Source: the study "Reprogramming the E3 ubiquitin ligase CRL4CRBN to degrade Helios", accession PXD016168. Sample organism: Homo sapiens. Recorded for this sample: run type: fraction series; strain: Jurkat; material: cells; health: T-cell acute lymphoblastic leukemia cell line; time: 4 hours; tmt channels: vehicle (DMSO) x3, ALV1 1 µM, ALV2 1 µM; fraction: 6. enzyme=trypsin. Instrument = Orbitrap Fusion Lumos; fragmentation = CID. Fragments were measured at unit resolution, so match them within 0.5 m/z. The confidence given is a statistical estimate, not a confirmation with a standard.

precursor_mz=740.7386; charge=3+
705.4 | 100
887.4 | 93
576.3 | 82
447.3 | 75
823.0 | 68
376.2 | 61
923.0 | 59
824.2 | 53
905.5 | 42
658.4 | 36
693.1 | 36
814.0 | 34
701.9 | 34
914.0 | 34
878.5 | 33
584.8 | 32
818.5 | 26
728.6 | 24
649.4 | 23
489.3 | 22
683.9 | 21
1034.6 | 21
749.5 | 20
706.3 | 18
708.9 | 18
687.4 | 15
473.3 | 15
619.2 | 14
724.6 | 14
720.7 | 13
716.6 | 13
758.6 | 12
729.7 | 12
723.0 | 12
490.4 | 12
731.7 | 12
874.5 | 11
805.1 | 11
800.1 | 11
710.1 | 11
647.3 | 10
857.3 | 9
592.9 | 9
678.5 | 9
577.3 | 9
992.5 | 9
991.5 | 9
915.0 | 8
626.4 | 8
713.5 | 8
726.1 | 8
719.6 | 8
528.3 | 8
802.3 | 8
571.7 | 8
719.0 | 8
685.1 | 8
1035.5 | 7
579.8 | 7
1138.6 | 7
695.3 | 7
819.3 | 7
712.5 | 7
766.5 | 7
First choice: K(tmt)VDDDLGTIESLEEAK(tmt)
Conf.: 95%
Modified residues: a TMT 6/10/11-plex tag on K1 and a TMT 6/10/11-plex tag on K16 | Elemental formula: C90[13C]8H164N20[15N]2O35 | Mass error: +0.1 ppm | Share of listed intensity explained: 69% | Bonds covered: 9 of 15 | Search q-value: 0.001 | Protein: Myosin-10 (MYH10, P35580) | Residues: 1379-1394 | Measured neutral mass: 2219.194 Da | Order not fixed by the main ion series: K1-D4, L6-I9
Fragment ions:
mz,ion
376.2,y1
447.3,y2
528.3,b8-18^2
576.3,y3
577.3,y3 M+1
584.8,b9-18^2
649.4,b10-18^2
658.4,b10^2
687.4,b4
693.1,b11-18^2
701.9,b11^2
705.4,y4
706.3,y4 M+1
749.5,b12-18^2
758.6,b12^2 or y12-18^2
802.3,b5
814.0,b13-18^2
818.5,y5
819.3,y5 M+1
823.0,b13^2
878.5,b14-18^2
887.4,b14^2
905.5,y6
914.0,b15-18^2
923.0,b15^2
1034.6,y7
1035.5,y7 M+1